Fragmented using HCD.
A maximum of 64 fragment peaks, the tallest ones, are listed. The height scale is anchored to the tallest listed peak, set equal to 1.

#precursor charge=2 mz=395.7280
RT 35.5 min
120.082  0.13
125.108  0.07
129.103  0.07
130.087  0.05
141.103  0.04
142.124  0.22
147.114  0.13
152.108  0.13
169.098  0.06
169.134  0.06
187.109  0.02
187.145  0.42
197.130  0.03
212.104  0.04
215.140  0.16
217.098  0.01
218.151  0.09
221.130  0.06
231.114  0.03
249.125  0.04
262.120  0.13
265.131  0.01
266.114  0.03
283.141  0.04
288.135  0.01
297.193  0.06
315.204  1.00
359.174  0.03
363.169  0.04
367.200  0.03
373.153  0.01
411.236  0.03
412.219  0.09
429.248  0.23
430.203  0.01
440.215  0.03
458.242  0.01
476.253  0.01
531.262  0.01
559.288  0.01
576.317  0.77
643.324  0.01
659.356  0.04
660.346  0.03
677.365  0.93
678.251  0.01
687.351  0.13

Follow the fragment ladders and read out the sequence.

A neutral mass of 789.441 Da follows from the precursor at m/z 395.7280 with charge 2+.

y ladder from the C-terminus, baseline water + proton = 19.018:
y1 147.114: +128.096 = K
y2 218.151: +71.037 = A
y3 315.204: +97.053 = P
y4 429.248: +114.044 = N
y5 576.317: +147.069 = F
y6 677.365: +101.048 = T
The last y ion falls 113.08 short of MH+, which corresponds to L/I

Beginning at a proton (1.007), read the b ions from the N-terminus:
b2 215.140: +214.133 = a gap consistent with L/I + T
b4 476.253: +261.113 = a gap consistent with F + N
Last b ion to whole peptide (MH+, less water): 296.19 = an unassigned stretch

The matching sequence is LTFNPAK, which has a calculated mass of 789.438 Da. Telling L from I takes more than these masses.

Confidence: almost certain, 99%
Ion assignments: imm F at 120.08, y1-H2O at 129.10, y1-NH3 at 130.09, int(PA-CO) at 141.10, y1 at 147.11, int(PA) at 169.10, a2 at 187.15, b2-H2O at 197.13, int(NP) at 212.10, b2 at 215.14, y2 at 218.15, int(TF-CO) at 221.13, int(TF-H2O) at 231.11, int(TF) at 249.13, int(FN) at 262.12, int(NPA) at 283.14, y3-H2O at 297.19, y3 at 315.20, int(FNP) at 359.17, int(TFN) at 363.17, y4-H2O at 411.24, y4-NH3 at 412.22, y4 at 429.25, b4-H2O at 458.24, b4 at 476.25, y5-NH3 at 559.29, y5 at 576.32, y6-H2O at 659.36, y6 at 677.37